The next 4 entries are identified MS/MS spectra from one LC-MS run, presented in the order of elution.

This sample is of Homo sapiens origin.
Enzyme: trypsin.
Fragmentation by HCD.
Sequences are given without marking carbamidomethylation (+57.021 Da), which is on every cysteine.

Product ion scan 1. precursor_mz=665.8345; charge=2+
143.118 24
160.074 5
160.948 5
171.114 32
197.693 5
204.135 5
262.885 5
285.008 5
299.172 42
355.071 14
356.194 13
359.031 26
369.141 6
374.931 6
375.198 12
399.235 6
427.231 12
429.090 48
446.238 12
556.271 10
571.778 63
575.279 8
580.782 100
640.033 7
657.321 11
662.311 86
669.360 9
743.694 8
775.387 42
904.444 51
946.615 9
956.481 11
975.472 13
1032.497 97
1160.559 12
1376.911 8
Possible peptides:
* AVQGAELSEAGNGK (very high, 99%)
Molecular formula: C54H91N17O22; Calculated mass: 1329.6525 Da; From protein: Zinc finger ZZ-type and EF-hand domain-containing protein 1 (ZZEF1, O43149)
Matched peaks: 580.78 y12²⁺, 1032.50 y11, 662.31 y7, 571.78 y12-H2O²⁺, 904.44 y9, 775.39 y8, 299.17 b3, 171.11 b2, 143.12 a2, 975.47 y10, 356.19 b4, 1160.56 y12, 446.24 y5, 427.23 b5, 375.20 y4, 956.48 b10, 657.32 parent-NH3²⁺, 556.27 b6, 669.36 b7, 575.28 y6, 399.24 a5, 204.14 y2

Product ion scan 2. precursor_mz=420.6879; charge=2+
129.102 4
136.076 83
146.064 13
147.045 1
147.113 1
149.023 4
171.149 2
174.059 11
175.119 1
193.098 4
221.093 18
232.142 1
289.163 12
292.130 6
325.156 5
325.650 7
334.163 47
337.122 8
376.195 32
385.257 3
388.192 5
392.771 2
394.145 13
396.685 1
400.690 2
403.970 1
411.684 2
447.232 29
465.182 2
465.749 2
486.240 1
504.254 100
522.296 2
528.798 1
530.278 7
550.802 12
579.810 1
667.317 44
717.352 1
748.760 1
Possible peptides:
* [Acetyl]-MYGASGGR (very high, 99%)
Molecular formula: C34H53N11O12S; Calculated mass: 839.3596 Da; From protein: Splicing factor, suppressor of white-apricot homolog (SFSWAP, Q12872)
Matched peaks: 504.25 y6, 136.08 Y immonium, 334.16 y7²⁺, 667.32 y7, 376.20 y4, 447.23 y5, 221.09 int(YG), 146.06 a1, 394.15 b3, 289.16 y3, 174.06 b1, 337.12 b2, 325.65 y7-NH3²⁺, 292.13 int(YGA), 325.16 y7-H2O²⁺, 193.10 int(YG-CO), 465.18 b4, 411.68 parent-H2O²⁺, 486.24 y6-H2O, 175.12 y1, 232.14 y2

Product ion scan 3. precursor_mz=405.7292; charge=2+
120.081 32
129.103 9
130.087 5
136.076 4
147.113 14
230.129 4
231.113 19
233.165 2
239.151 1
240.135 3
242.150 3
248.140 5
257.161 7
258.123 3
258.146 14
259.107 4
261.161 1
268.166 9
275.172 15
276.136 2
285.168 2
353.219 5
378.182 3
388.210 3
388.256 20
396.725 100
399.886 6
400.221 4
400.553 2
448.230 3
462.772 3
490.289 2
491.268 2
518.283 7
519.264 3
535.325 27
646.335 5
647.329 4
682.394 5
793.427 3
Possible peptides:
* QFFLQK (very high, 99%)
Molecular formula: C40H59N9O9; Calculated mass: 809.4436 Da
Matched peaks: 396.73 parent-H2O²⁺, 120.08 F immonium, 535.33 y4, 388.26 y3, 275.17 y2, 258.15 y2-NH3, 147.11 y1, 129.10 y1-H2O, 268.17 y4²⁺, 257.16 y2-H2O, 130.09 y1-NH3, 646.34 b5-H2O, 248.14 a2, 682.39 y5, 259.11 b2-NH3, 519.26 b4-NH3, 242.15 int(LQ), 258.12 b2-H2O, 276.14 b2, 233.17 int(FL-CO), 261.16 int(FL)

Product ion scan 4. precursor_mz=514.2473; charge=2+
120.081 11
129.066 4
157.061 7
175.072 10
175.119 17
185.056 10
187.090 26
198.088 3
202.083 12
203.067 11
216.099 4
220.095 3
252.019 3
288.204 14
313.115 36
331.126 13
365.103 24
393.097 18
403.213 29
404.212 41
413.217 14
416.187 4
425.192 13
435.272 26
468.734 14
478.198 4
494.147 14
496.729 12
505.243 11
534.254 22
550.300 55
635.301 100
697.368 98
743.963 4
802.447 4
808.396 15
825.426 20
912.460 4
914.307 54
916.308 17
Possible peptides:
* N[Deamidated]SQFDFLR (very high, 99%)
Molecular formula: C46H66N12O15; Calculated mass: 1026.4771 Da; From protein: Splicing factor, suppressor of white-apricot homolog (SFSWAP, Q12872)
Matched peaks: 697.37 y5, 550.30 y4, 404.21 y6-H2O²⁺, 313.12 b3-H2O, 435.27 y3, 825.43 y6, 175.12 y1, 808.40 y6-NH3, 413.22 y6²⁺, 288.20 y2, 331.13 b3, 203.07 b2, 120.08 F immonium, 505.24 parent-H2O²⁺, 175.07 a2, 185.06 b2-H2O, 478.20 b4, 912.46 y7, 216.10 int(SQ), 198.09 int(SQ-H2O)